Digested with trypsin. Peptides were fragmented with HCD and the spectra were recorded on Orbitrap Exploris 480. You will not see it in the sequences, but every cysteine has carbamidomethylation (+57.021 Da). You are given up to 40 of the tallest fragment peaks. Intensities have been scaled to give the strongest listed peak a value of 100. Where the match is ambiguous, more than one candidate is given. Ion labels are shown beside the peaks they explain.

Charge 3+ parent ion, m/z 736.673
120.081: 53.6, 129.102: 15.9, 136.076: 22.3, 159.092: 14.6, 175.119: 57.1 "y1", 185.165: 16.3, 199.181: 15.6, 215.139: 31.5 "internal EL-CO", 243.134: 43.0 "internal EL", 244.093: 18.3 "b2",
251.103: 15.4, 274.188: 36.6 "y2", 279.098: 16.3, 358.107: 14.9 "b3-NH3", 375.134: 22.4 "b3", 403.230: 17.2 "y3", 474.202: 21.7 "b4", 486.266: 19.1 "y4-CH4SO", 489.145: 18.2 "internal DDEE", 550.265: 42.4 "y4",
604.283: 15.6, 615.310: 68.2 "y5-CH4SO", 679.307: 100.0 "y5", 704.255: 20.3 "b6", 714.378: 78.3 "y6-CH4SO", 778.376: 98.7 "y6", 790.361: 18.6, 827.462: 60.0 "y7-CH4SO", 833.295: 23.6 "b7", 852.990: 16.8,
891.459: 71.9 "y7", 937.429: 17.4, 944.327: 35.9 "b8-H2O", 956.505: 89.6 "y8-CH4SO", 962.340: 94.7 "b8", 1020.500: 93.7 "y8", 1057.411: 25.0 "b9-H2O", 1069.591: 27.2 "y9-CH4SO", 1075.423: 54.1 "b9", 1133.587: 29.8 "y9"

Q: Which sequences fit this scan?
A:
#1 QDMVDDEELIELVEM(ox)EVR 99%

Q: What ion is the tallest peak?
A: The annotation at m/z 679.307 is y5, which stands for the last 5 residues (EMEVR), charge 1+.

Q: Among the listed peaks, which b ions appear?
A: b2, b3, b4, b6, b7, b8 and b9.